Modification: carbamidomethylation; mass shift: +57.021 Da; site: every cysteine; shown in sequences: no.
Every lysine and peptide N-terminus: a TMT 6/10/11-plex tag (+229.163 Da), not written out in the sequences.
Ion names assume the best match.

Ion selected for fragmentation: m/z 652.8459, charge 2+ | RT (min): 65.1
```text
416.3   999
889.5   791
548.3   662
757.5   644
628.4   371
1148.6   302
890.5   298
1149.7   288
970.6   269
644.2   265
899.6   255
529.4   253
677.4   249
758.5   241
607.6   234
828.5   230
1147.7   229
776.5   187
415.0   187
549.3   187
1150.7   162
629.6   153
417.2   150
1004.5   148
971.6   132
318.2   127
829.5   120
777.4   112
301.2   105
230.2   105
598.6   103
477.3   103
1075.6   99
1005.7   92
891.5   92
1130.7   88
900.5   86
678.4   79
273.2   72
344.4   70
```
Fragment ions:
  477.3 y4
  548.3 y5
  677.4 y6
  776.5 y7
  889.5 y8
  1004.5 y9
  301.2 b1
  416.3 b2
  529.4 b3
  628.4 b4
  757.5 b5
  828.5 b6
  899.6 b7
  970.6 b8
  1130.7 b9
  318.2 y2-NH3
  273.2 a1
  644.2 prec-H2O(2+)
  417.2 b2 iso1
  549.3 y5 iso1
  629.6 b4 iso1
  678.4 y6 iso1
  758.5 b5 iso1
  777.4 y7 iso1
  829.5 b6 iso1
  890.5 y8 iso1
  900.5 b7 iso1
  971.6 b8 iso1
  1005.7 y9 iso1
Proposed sequence: ADLVEAAACR 99%
Modified residues: only the fixed ones
Molecular formula: C51[13C]4H94N15[15N]O18S
Intensity explained: 80%
Bonds covered: 9 of 9
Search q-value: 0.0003
Precursor neutral mass: 1303.677 Da

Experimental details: Origin (species): Synechococcus elongatus PCC 7942 = FACHB-805. Recorded for this sample: strain: PCC 7942; time: dawn; extract: insoluble pellet fraction. Protease: trypsin. The fragmentation method was CID, and the measurements were made on Orbitrap Fusion Lumos. MS2 resolution: low (0.5 m/z tolerance).